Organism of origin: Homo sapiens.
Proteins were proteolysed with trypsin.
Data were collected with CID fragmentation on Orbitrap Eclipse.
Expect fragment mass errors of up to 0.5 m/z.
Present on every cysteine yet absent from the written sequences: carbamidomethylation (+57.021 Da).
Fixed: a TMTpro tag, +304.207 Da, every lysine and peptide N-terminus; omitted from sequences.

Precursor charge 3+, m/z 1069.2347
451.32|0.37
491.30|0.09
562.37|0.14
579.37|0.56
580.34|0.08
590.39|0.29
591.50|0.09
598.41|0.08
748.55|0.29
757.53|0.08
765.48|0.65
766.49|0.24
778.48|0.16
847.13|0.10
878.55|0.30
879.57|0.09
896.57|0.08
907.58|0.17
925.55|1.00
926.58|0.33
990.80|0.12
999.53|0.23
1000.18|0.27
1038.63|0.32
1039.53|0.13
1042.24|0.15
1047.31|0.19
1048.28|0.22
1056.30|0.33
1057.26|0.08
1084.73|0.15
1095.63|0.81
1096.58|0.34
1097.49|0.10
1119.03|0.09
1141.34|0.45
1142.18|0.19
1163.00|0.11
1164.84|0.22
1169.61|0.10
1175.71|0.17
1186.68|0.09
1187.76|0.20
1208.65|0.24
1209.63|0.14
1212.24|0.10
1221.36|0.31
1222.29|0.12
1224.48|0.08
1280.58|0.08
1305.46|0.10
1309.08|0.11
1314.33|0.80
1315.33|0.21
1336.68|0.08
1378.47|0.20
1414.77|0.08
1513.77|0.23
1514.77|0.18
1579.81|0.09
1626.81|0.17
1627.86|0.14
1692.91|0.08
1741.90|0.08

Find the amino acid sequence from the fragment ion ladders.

Precursor record: m/z 1069.2347 | charge 3+ | neutral mass 3204.682 Da.

Series: y; read from: C-terminus; start: water plus a proton (19.018):
y1 451.32: +432.30 = K(+304.21)
y2 579.37: +128.05 = Q
y3 765.48: +186.11 = W
y4 878.55: +113.07 = L/I
y5 1038.63: +160.08 = C(+57.02)
y6 1095.63: +57.00 = G
y7 1208.65: +113.02 = L/I
y8 1336.68: +128.03 = Q
y10 1579.81: +243.13 = tentatively D + Q, or E + N, or G + W, or R + S, order unknown
y11 1692.91: +113.10 = L/I
Remaining mass between the last y ion and MH+: 1512.78 = residues left unassigned

We read the b series from the N-terminus, starting from a proton (1.007):
b? 491.30: +490.29 = tentatively W, or A + D, or E + G, or S + V, after taking off the terminal +304.21, order unknown
b? 590.39: +99.09 = V
b? 778.48: +188.09 = tentatively G + M, or S + T, order unknown
b? 925.55: +147.07 = F
b? 1169.61: +244.06 = tentatively D + E, or F + P, or L/I + M, or M(+15.99) + P, order unknown
b? 1414.77: +245.16 = tentatively M + N, order unknown
b? 1513.77: +99.00 = V
b? 1626.81: +113.04 = L/I
b? 1741.90: +115.09 = D

From b 1741.90, y 1336.68 and the neutral mass: 128.12 = Q

Result: {490.29}V{188.09}F{244.06}{245.16}VLDQQLGCLWQK, incomplete where a mass is shown. L = Leu or Ile.

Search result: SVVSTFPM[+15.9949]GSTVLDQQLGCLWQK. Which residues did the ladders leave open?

490.29 Da is [+304.2071]-SV, whose residues add up to 490.308.
188.09 Da is ST, whose residues add up to 188.080.
244.06 Da is PM[+15.9949], whose residues add up to 244.088.
245.16 Da is GST, whose residues add up to 245.101.
The whole peptide comes to 3204.681 Da, against 3204.682 measured.

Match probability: 0.99
Annotated peaks:
- 451.32: y1
- 579.37: y2
- 765.48: y3
- 878.55: y4
- 1038.63: y5
- 1095.63: y6
- 1208.65: y7
- 1336.68: y8
- 1579.81: y10
- 1692.91: y11
- 847.13: y11++
- 896.57: y12++
- 1141.34: y17++
- 1309.08: y20++
- 491.30: b2
- 590.39: b3
- 778.48: b5
- 925.55: b6
- 1169.61: b8
- 1414.77: b11
- 1513.77: b12
- 757.53: b12++
- 1626.81: b13
- 1741.90: b14
- 999.53: b16++
- 1056.30: b17++
- 1084.73: b18++
- 1164.84: b19++
- 1221.36: b20++
- 1314.33: b21++
- 1378.47: b22++
- 907.58: b6-H2O
- 1212.24: b20-H2O++
- 562.37: a3 or y2-NH3
- 990.80: y14++ or b16-H2O++
- 580.34: y2 isotope
- 591.50: b3 isotope
- 766.49: y3 isotope
- 879.57: y4 isotope
- 926.58: b6 isotope
- 1039.53: y5 isotope
- 1096.58: y6 isotope
- 1209.63: y7 isotope
- 1514.77: b12 isotope
- 1627.86: b13 isotope